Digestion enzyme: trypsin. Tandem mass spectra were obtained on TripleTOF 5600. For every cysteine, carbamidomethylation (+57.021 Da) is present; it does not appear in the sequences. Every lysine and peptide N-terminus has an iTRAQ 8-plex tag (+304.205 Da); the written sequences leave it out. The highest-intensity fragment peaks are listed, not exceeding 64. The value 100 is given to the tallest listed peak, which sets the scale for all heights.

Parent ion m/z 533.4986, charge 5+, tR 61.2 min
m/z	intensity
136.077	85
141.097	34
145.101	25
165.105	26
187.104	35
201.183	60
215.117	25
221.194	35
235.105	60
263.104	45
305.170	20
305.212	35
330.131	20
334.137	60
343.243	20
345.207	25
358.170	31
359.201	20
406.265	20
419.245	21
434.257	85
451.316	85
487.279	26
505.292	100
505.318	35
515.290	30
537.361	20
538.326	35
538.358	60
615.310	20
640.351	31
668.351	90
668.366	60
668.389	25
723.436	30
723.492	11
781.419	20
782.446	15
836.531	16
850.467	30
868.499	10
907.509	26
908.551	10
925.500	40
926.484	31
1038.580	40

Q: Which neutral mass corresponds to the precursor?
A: Computed: 2662.457 Da. Method: (m/z − 1.00728) × 5.

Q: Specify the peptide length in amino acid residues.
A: Peptide length = 19 residues.

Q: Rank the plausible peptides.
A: EAYLSGLLEDVDFALGQSK - 99%

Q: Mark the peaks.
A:
- 136.077: imm. Y
- 263.104: internal DF
- 305.212: cleaved tag
- 330.131: internal DVD
- 406.265: a1
- 434.257: b1
- 451.316: y1
- 487.279: b2-H2O
- 505.292: b2
- 538.358: y2
- 640.351: a3
- 668.351: b3
- 723.436: y4
- 836.531: y5
- 850.467: b5-H2O
- 925.500: b6
- 1038.580: b7

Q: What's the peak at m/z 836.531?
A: That peak, m/z 836.531, is y5: the last 5 residues (LGQSK), charge 1+.

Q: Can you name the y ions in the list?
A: y1, y2, y4 and y5.